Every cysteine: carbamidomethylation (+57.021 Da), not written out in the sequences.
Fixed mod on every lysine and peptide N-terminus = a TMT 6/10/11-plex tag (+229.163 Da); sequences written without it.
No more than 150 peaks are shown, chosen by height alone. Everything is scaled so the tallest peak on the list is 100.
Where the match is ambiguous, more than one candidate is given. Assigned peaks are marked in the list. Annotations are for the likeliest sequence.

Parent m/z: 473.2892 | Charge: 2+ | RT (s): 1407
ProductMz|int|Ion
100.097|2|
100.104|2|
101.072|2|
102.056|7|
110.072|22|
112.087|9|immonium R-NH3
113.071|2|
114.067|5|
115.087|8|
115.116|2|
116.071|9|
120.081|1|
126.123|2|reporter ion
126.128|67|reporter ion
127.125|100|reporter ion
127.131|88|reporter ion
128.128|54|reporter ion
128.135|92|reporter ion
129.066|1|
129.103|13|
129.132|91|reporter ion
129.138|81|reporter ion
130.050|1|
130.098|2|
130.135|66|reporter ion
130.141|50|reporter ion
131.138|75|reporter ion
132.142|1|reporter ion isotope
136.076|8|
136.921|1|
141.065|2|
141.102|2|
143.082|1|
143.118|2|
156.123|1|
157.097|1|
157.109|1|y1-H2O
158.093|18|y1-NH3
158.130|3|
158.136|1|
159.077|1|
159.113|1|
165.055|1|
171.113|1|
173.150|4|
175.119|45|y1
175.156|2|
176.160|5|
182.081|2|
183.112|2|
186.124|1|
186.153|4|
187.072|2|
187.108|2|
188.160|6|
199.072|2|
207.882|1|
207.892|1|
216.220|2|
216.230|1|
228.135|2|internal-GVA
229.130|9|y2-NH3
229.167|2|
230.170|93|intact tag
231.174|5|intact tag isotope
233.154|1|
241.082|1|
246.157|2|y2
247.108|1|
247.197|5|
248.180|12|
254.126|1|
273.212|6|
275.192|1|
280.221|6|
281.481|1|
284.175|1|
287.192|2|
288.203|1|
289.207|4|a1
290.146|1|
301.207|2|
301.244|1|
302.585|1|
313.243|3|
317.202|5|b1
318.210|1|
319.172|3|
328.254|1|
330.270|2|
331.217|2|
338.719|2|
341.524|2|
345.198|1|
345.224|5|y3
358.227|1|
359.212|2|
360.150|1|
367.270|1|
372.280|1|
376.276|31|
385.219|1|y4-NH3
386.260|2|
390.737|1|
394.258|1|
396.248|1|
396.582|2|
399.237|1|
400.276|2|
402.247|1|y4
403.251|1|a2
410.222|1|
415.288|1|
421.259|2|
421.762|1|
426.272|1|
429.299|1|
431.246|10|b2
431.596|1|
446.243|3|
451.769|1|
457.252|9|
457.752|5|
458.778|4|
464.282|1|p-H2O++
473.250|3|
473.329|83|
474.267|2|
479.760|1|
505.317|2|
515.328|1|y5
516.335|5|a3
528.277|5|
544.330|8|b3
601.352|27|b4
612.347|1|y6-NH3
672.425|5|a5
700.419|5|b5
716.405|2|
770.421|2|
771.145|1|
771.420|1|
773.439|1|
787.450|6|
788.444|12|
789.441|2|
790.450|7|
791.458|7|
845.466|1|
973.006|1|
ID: SNLGVAR, secure
PTMs: only the fixed ones; Theoretical neutral mass: 944.5606 Da; Matched intensity: 71%; Cleavages seen: 6 of 6; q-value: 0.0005; Source protein: EMILIN-1 (Emilin1, Q99K41); Protein's organism: Mus musculus

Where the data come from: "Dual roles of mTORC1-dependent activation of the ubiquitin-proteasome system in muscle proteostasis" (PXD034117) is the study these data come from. The sample derives from Mus musculus. Sample conditions: material: skeletal muscle. The digesting enzyme was trypsin. Which instrument? Q Exactive HF.